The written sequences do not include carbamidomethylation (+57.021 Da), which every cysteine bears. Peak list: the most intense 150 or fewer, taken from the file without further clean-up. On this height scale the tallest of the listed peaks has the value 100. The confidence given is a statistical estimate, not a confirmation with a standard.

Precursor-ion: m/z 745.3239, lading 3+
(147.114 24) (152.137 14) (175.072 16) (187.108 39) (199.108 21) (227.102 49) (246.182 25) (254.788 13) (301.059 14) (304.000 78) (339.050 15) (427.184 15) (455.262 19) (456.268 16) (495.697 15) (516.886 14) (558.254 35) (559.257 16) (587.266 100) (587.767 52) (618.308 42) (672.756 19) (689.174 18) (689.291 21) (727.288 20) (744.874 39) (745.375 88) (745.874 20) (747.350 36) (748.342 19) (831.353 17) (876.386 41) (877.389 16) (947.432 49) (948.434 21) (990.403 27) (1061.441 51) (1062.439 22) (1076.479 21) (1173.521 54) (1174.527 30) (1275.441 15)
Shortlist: {"DSSDVKDENAPEAEEGAEDVK": 0.90}
Formula: C89H140N24O43
Matched intensity: 57%
From protein: Enolase-phosphatase E1 (si:ch211-137a8.4, X1WH50)
Residues: 327-347
Taxon: Danio rerio
Measured neutral mass: 2232.950 Da
Residues whose order the peaks leave open: D1-N9, G16-D19
Identified fragments:
- y1, 147.114
- a2, 175.072
- internal PE-28, 199.108
- internal PE, 227.102
- y2, 246.182
- internal PEAE, 427.184
- b9^2+, 495.697
- y11^2+, 587.266
- y11^2+ isotope, 587.767
- y6, 618.308
- y7, 747.350
- y8, 876.386
- y8 isotope, 877.389
- y9, 947.432
- y9 isotope, 948.434
- b9, 990.403
- b10, 1061.441
- b10 isotope, 1062.439
- y10, 1076.479
- y11, 1173.521
- y11 isotope, 1174.527

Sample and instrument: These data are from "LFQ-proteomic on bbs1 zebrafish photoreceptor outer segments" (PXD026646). The sample analysed here came from Danio rerio. Experimental condition: material: photoreceptor outer segments (retina); genotype: wild type sibling; time: adult, 5 months; extract: sucrose gradient enriched outer segments. Proteins were digested with trypsin. Mass spectrometer Q Exactive HF, fragmentation HCD.